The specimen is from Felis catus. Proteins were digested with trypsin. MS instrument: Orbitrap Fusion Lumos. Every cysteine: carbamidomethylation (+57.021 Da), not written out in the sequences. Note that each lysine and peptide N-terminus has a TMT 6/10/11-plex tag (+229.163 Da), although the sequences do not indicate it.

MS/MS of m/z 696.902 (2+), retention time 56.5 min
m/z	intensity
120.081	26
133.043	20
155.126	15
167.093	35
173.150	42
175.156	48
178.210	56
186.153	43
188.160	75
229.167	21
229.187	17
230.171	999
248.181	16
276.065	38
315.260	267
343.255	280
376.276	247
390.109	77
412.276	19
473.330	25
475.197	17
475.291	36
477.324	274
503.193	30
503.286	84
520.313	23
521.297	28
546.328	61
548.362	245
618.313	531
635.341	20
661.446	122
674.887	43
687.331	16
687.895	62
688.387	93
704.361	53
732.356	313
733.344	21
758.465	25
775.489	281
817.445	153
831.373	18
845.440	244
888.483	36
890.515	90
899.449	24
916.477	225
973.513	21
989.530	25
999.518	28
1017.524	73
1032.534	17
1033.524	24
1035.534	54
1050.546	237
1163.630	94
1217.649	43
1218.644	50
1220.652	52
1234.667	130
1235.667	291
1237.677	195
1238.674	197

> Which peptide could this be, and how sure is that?
ICDNLATK (confidence 0.99)

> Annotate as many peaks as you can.
immonium C(cam) = 133.043, cleaved tag = 230.171, int. CD = 276.065, a1 = 315.260, b1 = 343.255, y1 = 376.276, int. CDN = 390.109, a2 = 475.291, y2 = 477.324, int. CDNL = 503.193, b2 = 503.286, y3 = 548.362, b3 = 618.313, y4 = 661.446, p-H2O^2+ = 687.895, p-NH3^2+ = 688.387, a4 = 704.361, b4 = 732.356, y5-NH3 = 758.465, y5 = 775.489, a5 = 817.445, b5 = 845.440, a6 = 888.483, y6 = 890.515, b6-NH3 = 899.449, b6 = 916.477, a7 = 989.530, b7-H2O = 999.518, b7 = 1017.524, y7-H2O = 1032.534, y7-NH3 = 1033.524, y7 = 1050.546

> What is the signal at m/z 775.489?
The ion observed at m/z 775.489 is y5. It represents the last 5 residues (NLATK), charge 1+.

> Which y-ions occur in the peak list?
y1, y2, y3, y4, y5, y6 and y7.

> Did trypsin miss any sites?
Zero missed sites.

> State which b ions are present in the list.
b1, b2, b3, b4, b5, b6 and b7.